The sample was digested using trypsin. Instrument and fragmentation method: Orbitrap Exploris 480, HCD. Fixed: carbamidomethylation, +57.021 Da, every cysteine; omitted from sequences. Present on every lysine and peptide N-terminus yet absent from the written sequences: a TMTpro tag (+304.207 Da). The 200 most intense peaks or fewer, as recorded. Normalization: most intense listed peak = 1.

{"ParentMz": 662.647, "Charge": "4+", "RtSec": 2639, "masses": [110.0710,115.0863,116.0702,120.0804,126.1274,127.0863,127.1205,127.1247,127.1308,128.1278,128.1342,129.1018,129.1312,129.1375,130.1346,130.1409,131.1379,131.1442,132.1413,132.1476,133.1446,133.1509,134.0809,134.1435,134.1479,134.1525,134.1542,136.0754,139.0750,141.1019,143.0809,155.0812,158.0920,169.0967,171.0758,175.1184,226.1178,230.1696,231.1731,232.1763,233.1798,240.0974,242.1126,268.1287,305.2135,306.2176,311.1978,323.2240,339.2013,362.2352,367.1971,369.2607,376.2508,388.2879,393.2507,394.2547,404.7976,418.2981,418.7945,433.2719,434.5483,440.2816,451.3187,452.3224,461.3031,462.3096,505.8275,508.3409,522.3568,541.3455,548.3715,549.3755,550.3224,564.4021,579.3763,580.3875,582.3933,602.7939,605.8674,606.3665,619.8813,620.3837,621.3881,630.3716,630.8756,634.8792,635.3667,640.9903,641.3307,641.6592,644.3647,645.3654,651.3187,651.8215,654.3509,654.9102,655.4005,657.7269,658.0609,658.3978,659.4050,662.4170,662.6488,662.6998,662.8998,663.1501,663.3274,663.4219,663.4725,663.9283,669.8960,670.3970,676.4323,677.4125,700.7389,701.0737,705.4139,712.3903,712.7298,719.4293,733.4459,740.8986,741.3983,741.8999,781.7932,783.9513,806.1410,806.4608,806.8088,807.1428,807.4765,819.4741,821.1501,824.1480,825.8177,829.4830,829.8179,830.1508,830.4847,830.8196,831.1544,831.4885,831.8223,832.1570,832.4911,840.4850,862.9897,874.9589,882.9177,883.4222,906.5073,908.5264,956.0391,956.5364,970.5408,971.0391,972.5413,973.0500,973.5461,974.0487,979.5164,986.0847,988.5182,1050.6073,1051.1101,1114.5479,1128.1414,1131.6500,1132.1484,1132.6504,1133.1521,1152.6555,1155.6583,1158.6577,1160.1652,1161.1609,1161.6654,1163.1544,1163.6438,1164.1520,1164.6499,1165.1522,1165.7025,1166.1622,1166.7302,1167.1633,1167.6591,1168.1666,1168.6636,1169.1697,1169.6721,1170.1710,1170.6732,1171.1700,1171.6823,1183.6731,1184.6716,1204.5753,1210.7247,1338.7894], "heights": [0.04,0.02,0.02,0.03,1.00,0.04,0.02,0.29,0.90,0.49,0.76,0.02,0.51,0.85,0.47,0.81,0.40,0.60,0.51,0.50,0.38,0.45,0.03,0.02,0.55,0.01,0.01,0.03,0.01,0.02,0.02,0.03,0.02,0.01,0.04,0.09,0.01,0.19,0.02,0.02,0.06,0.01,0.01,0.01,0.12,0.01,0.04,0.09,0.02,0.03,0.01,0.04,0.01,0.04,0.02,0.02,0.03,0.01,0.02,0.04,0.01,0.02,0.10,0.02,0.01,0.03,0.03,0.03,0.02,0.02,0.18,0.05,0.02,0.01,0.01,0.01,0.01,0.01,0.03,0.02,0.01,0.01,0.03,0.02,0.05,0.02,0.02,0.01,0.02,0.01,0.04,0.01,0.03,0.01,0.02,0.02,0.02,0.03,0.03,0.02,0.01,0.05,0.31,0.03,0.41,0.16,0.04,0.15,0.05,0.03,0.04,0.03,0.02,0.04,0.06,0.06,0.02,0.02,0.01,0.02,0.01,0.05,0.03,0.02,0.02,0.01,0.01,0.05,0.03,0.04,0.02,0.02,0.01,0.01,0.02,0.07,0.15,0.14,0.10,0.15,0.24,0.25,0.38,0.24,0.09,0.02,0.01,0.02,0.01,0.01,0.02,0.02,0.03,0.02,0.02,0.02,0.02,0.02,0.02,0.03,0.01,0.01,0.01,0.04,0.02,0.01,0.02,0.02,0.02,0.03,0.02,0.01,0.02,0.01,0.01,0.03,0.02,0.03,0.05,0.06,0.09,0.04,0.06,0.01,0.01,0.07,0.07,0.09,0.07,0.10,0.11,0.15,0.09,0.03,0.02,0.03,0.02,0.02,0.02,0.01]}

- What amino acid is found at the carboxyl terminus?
  K (lysine).

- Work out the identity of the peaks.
  451.32 y_1, 548.37 y_2, 677.41 y_3, 806.46 y_4, 619.88 y_5++, 655.40 y_6++, 719.43 y_8++, 783.95 y_9++, 819.47 y_10++, 862.99 y_11++, 906.51 y_12++, 956.04 y_13++, 369.26 b_1++, 418.79 b_2++, 462.31 b_3++, 505.83 b_4++, 541.35 b_5++, 1210.72 b_6, 605.87 b_6++, 1338.79 b_8, 669.90 b_8++, 705.41 b_9++, 986.08 b_11++, 657.73 b_11+++, 1050.61 b_12++, 700.74 b_12+++, 659.41 y_3-H2O, 662.65 precursor++++, 305.21 whole tag, 126.13 reporter ion, 127.12 reporter ion, 127.12 reporter ion, 127.13 reporter ion, 128.13 reporter ion, 128.13 reporter ion, 129.13 reporter ion, 129.14 reporter ion, 130.13 reporter ion, 130.14 reporter ion, 131.14 reporter ion, 131.14 reporter ion, 132.14 reporter ion, 132.15 reporter ion, 133.14 reporter ion, 133.15 reporter ion, 134.14 reporter ion, 134.15 reporter ion, 134.15 reporter ion, 134.15 reporter ion, 306.22 whole tag 13C, 452.32 y_1 13C, 549.38 y_2 13C, 606.37 b_6++ 13C, 620.38 y_5++ 13C, 658.06 b_11+++ 13C, 658.40 b_11+++ 13C2, 662.90 precursor++++ 13C, 663.15 precursor++++ 13C2, 670.40 b_8++ 13C, 701.07 b_12+++ 13C, 956.54 y_13++ 13C, 1051.11 b_12++ 13C

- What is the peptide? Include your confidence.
  KVSSAEGAAKEEPK, probability 99%

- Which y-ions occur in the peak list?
  y1, y2, y3, y4, y5, y6, y8, y9, y10, y11, y12 and y13.